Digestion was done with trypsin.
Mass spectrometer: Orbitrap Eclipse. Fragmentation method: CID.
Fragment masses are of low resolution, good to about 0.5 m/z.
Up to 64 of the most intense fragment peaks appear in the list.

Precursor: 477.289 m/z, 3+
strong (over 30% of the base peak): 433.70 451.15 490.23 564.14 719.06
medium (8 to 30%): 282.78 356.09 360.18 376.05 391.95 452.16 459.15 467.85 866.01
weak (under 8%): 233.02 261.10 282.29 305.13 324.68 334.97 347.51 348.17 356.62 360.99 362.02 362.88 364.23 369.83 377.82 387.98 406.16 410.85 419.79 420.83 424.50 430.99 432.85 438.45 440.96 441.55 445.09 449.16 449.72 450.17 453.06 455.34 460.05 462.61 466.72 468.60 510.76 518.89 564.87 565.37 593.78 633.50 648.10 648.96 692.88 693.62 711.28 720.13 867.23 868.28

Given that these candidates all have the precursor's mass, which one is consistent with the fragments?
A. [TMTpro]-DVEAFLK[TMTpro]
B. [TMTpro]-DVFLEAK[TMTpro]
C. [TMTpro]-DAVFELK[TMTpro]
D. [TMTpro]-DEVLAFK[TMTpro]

A: [TMTpro]-DVEAFLK[TMTpro]. Matches (b and y ions) = 11 for A, 3 for B, 8 for C and 6 for D.

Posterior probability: 95%
Explained peaks: 282.78 y2++ | 356.09 y3++ | 360.18 b4++ | 391.95 a1+ or y4++ | 433.70 b5++ | 451.15 y1+ | 452.16 y1+ iso1 | 490.23 b6++ | 564.14 y2+ | 648.10 b3+ | 648.96 b3+ iso1 | 711.28 y3+ | 719.06 b4+ | 720.13 b4+ iso1